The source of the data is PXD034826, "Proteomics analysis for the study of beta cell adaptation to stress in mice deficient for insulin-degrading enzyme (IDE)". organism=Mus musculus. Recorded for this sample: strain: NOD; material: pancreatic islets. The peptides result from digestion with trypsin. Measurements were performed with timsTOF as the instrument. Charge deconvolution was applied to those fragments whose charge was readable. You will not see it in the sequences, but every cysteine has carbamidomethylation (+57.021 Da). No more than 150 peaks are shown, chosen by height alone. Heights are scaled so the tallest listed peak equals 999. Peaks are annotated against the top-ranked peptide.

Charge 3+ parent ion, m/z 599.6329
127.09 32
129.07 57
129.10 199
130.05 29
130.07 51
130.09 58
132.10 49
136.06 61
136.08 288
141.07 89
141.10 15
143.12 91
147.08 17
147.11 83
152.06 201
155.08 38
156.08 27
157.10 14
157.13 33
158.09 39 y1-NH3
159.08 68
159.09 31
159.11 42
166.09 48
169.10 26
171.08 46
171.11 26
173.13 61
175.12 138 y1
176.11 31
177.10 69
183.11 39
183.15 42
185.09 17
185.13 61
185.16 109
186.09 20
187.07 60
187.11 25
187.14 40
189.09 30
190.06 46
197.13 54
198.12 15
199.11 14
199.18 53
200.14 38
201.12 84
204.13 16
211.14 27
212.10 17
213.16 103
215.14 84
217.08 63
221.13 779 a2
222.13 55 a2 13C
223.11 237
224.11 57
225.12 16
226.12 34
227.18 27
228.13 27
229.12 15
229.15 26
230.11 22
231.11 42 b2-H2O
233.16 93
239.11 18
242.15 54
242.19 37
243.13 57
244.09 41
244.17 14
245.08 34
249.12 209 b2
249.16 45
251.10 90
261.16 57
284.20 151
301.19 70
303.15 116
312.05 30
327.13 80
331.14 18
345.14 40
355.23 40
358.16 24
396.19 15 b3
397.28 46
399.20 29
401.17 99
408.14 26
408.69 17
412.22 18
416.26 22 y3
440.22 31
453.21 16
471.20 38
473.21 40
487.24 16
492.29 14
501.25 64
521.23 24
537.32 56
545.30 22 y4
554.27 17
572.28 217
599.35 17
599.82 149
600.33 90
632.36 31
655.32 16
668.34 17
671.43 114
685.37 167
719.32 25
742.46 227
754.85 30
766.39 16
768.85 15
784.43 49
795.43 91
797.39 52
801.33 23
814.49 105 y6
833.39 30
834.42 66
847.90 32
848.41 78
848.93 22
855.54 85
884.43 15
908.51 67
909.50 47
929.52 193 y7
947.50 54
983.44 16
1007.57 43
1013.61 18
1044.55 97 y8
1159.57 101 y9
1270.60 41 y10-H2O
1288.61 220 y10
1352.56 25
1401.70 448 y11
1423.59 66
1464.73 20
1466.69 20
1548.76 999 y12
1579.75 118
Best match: TFFLEDDDRLEQIR - almost certain
Calculated monoisotopic mass: 1795.8741 Da; Bonds covered: 10 of 13; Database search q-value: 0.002; From protein: Tryptophan--tRNA ligase, cytoplasmic (Wars1, P32921); Location: 408-421; Organism: Mus musculus; Observed mass: 1795.877 Da; Cleavage: one end was not made by the enzyme; Stretches of unproven order: T1-F2, R9-L10, Q12-I13